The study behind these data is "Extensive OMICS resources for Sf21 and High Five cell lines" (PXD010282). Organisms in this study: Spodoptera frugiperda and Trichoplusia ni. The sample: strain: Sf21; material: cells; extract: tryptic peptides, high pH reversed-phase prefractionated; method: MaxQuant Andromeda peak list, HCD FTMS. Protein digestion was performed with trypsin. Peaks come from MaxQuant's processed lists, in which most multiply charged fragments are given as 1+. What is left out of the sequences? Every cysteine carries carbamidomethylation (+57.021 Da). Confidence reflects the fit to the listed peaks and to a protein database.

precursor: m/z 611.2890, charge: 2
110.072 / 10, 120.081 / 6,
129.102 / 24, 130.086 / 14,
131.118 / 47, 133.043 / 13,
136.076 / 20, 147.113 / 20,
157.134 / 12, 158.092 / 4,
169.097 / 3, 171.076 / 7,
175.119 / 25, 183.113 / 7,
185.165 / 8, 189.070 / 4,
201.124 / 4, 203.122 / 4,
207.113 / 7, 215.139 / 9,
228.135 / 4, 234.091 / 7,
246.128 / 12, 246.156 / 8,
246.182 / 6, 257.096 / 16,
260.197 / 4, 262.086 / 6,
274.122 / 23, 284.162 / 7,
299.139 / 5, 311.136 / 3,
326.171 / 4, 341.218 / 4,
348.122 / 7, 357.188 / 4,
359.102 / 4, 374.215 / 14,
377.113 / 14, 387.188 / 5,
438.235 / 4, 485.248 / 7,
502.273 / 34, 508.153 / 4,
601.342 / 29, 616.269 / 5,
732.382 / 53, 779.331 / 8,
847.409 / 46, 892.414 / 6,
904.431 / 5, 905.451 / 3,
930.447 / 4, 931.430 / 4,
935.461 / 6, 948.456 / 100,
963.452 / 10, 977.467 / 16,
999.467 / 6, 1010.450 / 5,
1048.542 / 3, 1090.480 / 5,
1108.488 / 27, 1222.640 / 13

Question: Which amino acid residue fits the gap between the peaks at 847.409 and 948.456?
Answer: The two peaks differ by 101.047; this matches threonine (T), residue mass 101.048.

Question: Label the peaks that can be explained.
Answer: {"y1+ +R": 175.119, "y2+ +A": 246.156, "y3+ +Q": 374.215, "y4+ +Q": 502.273, "y5+ +V": 601.342, "y6+ +M": 732.382, "y7+ +D": 847.409, "y8+ +T": 948.456, "y9+ +C": 1108.488, "b2+ +IC": 274.122, "y1-NH3+": 158.092, "y3-NH3+": 357.188, "y4-NH3+": 485.248, "y8-H2O+": 930.447, "y8-NH3+": 931.430, "y9-H2O+": 1090.480, "a2+": 246.128, "int. VQ": 228.135, "int. CT-CO": 234.091, "int. CT": 262.086, "int. TDM": 348.122, "int. CTD-H2O": 359.102, "int. CTD": 377.113, "int. CTDM": 508.153, "imm(C(cam))": 133.043}

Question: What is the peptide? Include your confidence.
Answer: ICTDMVQQAR 0.99